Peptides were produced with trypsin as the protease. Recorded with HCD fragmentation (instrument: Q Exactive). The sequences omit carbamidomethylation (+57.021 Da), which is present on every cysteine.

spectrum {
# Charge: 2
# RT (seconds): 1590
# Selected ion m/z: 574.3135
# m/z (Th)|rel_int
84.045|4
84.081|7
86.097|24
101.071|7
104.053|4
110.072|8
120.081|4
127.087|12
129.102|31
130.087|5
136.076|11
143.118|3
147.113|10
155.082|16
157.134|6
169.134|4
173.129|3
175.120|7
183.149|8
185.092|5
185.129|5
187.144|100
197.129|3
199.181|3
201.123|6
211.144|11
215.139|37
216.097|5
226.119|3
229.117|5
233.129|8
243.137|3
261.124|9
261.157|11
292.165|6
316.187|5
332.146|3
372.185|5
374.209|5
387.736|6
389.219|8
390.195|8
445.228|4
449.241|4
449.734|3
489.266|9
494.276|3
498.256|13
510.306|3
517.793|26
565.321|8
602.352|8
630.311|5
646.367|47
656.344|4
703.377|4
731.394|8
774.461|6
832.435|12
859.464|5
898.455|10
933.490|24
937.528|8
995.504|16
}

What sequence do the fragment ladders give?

The neutral mass is 1146.612 Da for the 2+ precursor at m/z 574.3135.

y series, read from the C-terminus, starting from water plus a proton (19.018):
y1 147.113: +128.095 = K
y2 261.157: +114.044 = N
y3 390.195: +129.038 = E
y4 489.266: +99.071 = V
y5 602.352: +113.086 = L/I
y6 731.394: +129.042 = E
y7 832.435: +101.041 = T
y8 933.490: +101.055 = T
The gap from the last y ion to the whole peptide (MH+) is 214.13, which corresponds to a gap that could be L/I + T

b-ion ladder, read starting at the N-terminus, from a single proton (1.007):
b2 215.139: +214.132 = a gap that could be L/I + T
b3 316.187: +101.048 = T

Combined: (214.132 Da)TTELVENK. These steps give only the mass of each gap. Mass does not tell L from I, so L stands for either.

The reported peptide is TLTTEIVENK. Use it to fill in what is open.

214.132 = TL (calculated 214.132)
The peptide's calculated mass is 1146.613 Da.

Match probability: 0.99
Annotation:
84.045 → imm E-H2O
84.081 → imm K-NH3
86.097 → imm L/I
129.102 → y1-H2O
130.087 → y1-NH3
147.113 → y1
187.144 → a2
197.129 → b2-H2O
201.123 → internal VE-CO
215.139 → b2
229.117 → internal VE
261.157 → y2
316.187 → b3
332.146 → internal TTE
372.185 → y3-H2O
390.195 → y3
445.228 → internal LTTE
489.266 → y4
602.352 → y5
731.394 → y6
832.435 → y7
933.490 → y8